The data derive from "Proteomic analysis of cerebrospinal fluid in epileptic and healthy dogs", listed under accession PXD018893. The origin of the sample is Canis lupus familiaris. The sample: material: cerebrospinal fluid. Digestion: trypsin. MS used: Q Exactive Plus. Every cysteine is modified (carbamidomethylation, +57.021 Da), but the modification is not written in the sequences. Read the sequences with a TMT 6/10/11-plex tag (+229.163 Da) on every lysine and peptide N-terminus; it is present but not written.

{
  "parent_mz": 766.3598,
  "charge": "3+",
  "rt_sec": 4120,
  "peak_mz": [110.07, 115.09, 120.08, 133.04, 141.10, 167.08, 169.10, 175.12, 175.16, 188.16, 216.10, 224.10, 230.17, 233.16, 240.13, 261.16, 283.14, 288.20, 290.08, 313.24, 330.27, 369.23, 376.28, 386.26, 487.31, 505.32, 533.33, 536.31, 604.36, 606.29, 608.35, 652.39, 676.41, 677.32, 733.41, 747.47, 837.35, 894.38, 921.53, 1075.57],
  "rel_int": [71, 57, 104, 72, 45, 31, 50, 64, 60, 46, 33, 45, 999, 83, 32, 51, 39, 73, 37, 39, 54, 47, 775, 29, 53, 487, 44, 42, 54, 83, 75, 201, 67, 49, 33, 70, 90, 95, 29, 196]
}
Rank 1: SSSDACGPCAPAACPPLPPR - probable, 90%
PTMs: only the fixed ones
Elemental formula: C92[13C]4H154N27[15N]O31S3
Cleavages seen: 8 of 19
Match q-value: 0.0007
Protein's organism: Canis lupus
Measured neutral mass: 2296.058 Da
Assigned peaks: 133.04 = imm(C(cam)), 175.12 = y(1), 230.17 = intact tag, 369.23 = y(3), 606.29 = b(4), 676.41 = y(6), 677.32 = b(5), 837.35 = b(6), 894.38 = b(7), 1075.57 = y(10)